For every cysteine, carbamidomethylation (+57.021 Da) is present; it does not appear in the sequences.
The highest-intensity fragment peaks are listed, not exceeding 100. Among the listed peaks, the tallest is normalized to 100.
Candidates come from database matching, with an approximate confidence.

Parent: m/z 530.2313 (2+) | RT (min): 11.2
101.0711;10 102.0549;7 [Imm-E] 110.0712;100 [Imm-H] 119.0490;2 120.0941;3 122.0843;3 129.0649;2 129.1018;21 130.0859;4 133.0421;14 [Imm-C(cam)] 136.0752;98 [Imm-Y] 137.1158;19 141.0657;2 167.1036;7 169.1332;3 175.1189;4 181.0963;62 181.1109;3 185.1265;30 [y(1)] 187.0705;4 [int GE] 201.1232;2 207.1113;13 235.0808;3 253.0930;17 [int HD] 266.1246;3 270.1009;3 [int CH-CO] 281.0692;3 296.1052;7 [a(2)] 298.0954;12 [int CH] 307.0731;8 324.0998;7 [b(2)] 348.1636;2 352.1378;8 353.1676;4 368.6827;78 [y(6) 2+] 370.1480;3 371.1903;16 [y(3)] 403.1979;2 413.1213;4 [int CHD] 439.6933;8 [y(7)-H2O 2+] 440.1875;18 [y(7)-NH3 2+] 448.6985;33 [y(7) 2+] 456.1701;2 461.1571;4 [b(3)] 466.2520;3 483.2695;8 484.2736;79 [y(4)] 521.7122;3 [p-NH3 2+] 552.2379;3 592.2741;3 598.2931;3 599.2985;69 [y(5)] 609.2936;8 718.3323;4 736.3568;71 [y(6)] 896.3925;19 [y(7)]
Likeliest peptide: YCHDLGER(+10.01)
Estimated probability: 99%
PTMs: a heavy SILAC label on R8; Molecular formula: C37[13C]6H64N10[15N]4O15S; Calculated monoisotopic mass: 1058.4479 Da; Explained intensity: 75%; Cleavages seen: 6 of 7; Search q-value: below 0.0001; Protein match: Myb-binding protein 1A (MYBBP1A, Q9BQG0); Species: Homo sapiens; Precursor neutral mass: 1058.448 Da; Residues whose order the peaks leave open: G6-E7

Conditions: The sample originates from Homo sapiens. Digestion protease: trypsin. The instrument was Q Exactive, and the fragmentation method was HCD.